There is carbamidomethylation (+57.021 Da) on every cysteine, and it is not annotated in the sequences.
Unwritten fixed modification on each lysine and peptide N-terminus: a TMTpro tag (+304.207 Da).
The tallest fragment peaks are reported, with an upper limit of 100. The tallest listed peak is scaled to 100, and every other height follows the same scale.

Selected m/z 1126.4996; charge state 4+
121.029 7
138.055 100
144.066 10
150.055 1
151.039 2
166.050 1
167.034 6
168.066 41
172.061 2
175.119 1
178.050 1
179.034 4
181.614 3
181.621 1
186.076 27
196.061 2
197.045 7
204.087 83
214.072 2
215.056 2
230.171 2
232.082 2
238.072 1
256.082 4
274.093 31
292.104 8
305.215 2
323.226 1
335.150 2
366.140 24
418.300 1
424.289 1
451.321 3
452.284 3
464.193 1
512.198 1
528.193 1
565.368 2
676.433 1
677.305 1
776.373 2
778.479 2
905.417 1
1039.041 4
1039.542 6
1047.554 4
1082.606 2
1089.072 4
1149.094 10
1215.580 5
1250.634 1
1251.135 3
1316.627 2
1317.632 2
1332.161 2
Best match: FLNVTPNVEVNVECR with an N-glycan of about 2409 Da, composition not settled
Probability: 90%
Observed mass: 4501.969 Da
Fragment ions:
138.055: oxonium HexNAc fragment
204.087: oxonium HexNAc
168.066: oxonium HexNAc-2H2O
274.093: oxonium NeuAc-H2O
186.076: oxonium HexNAc-H2O
366.140: oxonium HexHexNAc
144.066: oxonium HexNAc fragment
1149.094: Y1 2+
292.104: oxonium NeuAc
1215.580: y(10)
1047.554: Y0 2+
452.284: b(1)
1251.135: Y2 2+ M+1
1317.632: y(11) M+1
565.368: b(2)
335.150: y(2)
1316.627: y(11)
778.479: b(4)
305.215: cleaved tag
776.373: y(6)
677.305: y(5)
175.119: y(1)
905.417: y(7)
528.193: oxonium Hex2HexNAc
1250.634: Y2 2+
424.289: a(1)
512.198: oxonium HexHexNAcFuc
464.193: y(3)

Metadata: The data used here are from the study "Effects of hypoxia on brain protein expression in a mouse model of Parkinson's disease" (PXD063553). Sample origin: Mus musculus. The study tests whether chronic continuous hypoxia (11% oxygen) prevents neurodegeneration in a mouse Parkinson's disease model made by intrastriatal injection of alpha-synuclein preformed fibrils, with alpha-synuclein monomer as the control. Substantia nigra proteomes and phosphoproteomes from four groups (monomer or fibril injection, each under normoxia or hypoxia) were quantified by TMTpro multiplexing. Sample conditions: strain: C57BL/6J; material: substantia nigra; extract: phosphopeptide enrichment (Fe-NTA); method: TMTpro multiplex, Orbitrap LC-MS/MS; mixed conditions: alpha-synuclein monomer or preformed fibril injection, normoxia (21% oxygen) or hypoxia (11% oxygen). Protein digestion was performed with trypsin. MS2 fragmentation method: HCD.